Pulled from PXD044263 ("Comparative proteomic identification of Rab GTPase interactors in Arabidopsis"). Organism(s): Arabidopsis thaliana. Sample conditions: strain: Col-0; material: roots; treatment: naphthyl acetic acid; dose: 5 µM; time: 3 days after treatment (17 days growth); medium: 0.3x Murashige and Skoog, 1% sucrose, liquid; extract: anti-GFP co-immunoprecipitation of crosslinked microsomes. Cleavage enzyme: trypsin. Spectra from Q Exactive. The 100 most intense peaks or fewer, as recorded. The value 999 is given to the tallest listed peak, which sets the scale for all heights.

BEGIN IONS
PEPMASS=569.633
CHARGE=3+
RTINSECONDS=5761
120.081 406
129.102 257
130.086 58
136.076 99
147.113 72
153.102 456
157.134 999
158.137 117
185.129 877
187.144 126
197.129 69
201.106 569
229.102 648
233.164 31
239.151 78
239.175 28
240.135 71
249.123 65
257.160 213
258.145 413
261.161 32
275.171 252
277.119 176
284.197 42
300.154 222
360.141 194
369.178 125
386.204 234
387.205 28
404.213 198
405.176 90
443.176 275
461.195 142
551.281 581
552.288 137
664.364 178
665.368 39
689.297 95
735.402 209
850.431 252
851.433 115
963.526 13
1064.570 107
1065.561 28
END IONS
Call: ALVPMMTLDALFEQK, probability 0.99
Modified residues: none
Monoisotopic mass: 1705.8783 Da
Matched intensity: 85%
From protein: Hypersensitive-induced response protein 4 (HIR4, Q9FHM7)
Protein's organism: Arabidopsis thaliana
Neutral mass: 1705.877 Da
Order taken from the database: A1-L2, P4-M6, T7-L8
Peak labels: 147.113 (y(1) +K), 275.171 (y(2) +Q), 404.213 (y(3) +E), 551.281 (y(4) +F), 664.364 (y(5) +L), 735.402 (y(6) +A), 850.431 (y(7) +D), 1064.570 (y(9) +TL), 185.129 (b(2) +AL), 284.197 (b(3) +V), 129.102 (y(1)-H2O), 130.086 (y(1)-NH3), 257.160 (y(2)-H2O), 258.145 (y(2)-NH3), 386.204 (y(3)-H2O), 157.134 (a(2)), 197.129 (int VP), 201.106 (int PM-CO), 229.102 (int PM), 233.164 (int LF-CO), 249.123 (int FE-CO), 261.161 (int LF), 277.119 (int FE), 300.154 (int LDA), 360.141 (int PMM), 405.176 (int FEQ), 689.297 (int PMMTLD), 120.081 (Imm-F), 158.137 (a(2) M+1), 387.205 (y(3)-H2O M+1), 552.288 (y(4) M+1), 665.368 (y(5) M+1), 851.433 (y(7) M+1)